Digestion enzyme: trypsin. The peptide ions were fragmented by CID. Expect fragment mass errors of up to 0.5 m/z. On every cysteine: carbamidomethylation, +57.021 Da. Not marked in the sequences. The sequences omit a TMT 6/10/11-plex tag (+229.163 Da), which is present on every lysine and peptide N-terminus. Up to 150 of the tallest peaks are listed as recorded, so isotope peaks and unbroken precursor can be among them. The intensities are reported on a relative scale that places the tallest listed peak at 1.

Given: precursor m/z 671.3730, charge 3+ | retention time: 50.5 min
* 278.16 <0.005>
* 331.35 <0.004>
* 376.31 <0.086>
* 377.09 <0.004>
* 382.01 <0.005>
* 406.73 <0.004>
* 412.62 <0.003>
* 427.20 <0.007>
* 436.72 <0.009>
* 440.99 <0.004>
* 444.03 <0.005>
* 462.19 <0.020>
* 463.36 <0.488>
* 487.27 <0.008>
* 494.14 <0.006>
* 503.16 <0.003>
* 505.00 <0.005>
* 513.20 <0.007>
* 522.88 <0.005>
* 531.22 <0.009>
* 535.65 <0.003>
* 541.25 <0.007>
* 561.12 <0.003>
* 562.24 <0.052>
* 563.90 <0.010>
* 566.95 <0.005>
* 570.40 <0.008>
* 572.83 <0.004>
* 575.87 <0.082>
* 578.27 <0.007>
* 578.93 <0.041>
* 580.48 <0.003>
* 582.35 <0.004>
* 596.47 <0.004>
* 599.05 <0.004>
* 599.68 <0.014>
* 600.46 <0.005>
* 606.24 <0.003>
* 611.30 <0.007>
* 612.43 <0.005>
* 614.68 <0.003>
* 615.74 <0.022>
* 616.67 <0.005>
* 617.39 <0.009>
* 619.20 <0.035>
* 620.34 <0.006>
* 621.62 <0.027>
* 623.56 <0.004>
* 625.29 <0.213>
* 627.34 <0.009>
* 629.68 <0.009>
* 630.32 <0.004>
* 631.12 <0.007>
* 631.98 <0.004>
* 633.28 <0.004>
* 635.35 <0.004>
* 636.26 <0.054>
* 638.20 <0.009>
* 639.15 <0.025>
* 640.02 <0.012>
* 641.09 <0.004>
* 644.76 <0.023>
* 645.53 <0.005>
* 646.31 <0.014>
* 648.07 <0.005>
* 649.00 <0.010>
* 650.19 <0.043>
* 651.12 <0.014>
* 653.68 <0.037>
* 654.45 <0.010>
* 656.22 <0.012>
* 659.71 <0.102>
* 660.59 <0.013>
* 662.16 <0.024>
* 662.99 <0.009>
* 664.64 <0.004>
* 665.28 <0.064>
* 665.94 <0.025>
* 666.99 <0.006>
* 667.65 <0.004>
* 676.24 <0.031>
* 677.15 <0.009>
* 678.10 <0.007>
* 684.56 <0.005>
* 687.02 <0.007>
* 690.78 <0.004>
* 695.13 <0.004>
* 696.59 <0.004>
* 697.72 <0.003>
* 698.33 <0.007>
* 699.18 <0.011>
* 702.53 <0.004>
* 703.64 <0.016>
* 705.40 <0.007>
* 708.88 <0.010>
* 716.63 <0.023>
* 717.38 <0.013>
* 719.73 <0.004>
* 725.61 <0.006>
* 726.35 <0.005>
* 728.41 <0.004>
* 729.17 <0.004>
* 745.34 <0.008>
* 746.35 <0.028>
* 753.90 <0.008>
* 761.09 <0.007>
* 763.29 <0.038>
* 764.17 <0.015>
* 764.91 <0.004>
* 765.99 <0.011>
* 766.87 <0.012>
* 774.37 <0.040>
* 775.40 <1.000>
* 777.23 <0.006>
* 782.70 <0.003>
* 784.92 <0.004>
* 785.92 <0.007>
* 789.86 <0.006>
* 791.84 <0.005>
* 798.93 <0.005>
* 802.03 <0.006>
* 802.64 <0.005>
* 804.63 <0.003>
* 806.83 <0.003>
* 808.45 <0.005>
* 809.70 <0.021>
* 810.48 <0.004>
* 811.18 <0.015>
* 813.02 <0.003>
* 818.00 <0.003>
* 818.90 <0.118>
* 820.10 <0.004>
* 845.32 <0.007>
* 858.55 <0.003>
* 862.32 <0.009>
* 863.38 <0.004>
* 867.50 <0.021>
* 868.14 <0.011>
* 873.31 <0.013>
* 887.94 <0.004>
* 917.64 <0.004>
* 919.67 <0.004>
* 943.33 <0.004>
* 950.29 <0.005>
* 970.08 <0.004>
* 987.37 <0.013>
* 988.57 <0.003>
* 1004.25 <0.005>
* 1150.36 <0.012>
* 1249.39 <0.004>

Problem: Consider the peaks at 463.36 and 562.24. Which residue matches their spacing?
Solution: The residue matching the gap of 98.88 is valine (V), residue mass 99.07.

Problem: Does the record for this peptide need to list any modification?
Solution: No.

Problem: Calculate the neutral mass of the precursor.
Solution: Multiplying (m/z − 1.00728) by 3 gives a neutral mass of 2011.097 Da.

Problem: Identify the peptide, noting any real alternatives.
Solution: ESTVQVNYVSNVSK
Conf.: very high

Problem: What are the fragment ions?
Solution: 376.31 y_1, 463.36 y_2, 562.24 y_3, 676.24 y_4, 763.29 y_5, 774.37 b_5, 575.87 b_8²⁺, 625.29 b_9²⁺, 775.40 b_12²⁺, 659.71 b_10-H2O²⁺, 677.15 y_4 isotope, 764.17 y_5 isotope

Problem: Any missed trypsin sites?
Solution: No missed sites.

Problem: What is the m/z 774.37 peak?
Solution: At m/z 774.37 the ion is b_5, which denotes the first 5 residues (ESTVQ), charge 1+.

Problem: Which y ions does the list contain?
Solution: y1, y2, y3, y4 and y5.

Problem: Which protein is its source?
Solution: Tyrosine-protein kinase Fer (Fer, P70451), residues 56 to 69.